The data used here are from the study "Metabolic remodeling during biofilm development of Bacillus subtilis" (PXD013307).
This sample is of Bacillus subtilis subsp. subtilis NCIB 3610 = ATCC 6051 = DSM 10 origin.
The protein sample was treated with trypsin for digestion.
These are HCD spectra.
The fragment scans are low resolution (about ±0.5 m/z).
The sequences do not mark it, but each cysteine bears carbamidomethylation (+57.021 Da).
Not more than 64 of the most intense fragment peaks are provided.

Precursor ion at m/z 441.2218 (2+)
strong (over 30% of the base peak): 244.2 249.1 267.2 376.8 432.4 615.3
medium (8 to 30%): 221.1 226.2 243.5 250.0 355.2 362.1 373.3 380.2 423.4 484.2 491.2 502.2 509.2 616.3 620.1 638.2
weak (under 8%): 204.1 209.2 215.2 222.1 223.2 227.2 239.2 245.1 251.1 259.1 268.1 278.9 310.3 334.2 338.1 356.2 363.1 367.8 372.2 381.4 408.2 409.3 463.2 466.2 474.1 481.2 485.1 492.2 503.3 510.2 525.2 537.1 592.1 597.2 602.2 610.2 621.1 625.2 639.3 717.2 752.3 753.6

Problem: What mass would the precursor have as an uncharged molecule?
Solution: In daltons, 880.429, from (m/z − 1.00728) × 2.

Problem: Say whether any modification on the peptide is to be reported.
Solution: No, none.

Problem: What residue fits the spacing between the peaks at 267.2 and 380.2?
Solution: A difference of 113.0 is observed; it matches leucine or isoleucine (L/I), residue mass 113.1.

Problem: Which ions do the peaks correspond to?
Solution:
- 244.2: y2 +PK
- 373.3: y3 +E
- 502.2: y4 +E
- 615.3: y5 +I
- 376.8: y6(2+) +H
- 267.2: b2 +EH
- 380.2: b3 +I
- 509.2: b4 +E
- 638.2: b5 +E
- 226.2: y2-H2O
- 355.2: y3-H2O
- 484.2: y4-H2O
- 249.1: b2-H2O
- 362.1: b3-H2O
- 491.2: b4-H2O
- 620.1: b5-H2O
- 239.2: a2
- 481.2: a4
- 610.2: a5
- 432.4: prec-H2O(2+)
- 363.1: b3-H2O M+1
- 485.1: y4-H2O M+1
- 492.2: b4-H2O M+1
- 503.3: y4 M+1
- 510.2: b4 M+1
- 616.3: y5 M+1
- 621.1: b5-H2O M+1
- 639.3: b5 M+1

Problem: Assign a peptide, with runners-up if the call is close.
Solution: EHIEEPK, very high

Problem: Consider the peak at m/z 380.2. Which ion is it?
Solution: That's b3 at m/z 380.2, in other words the first 3 residues (EHI), charge 1+.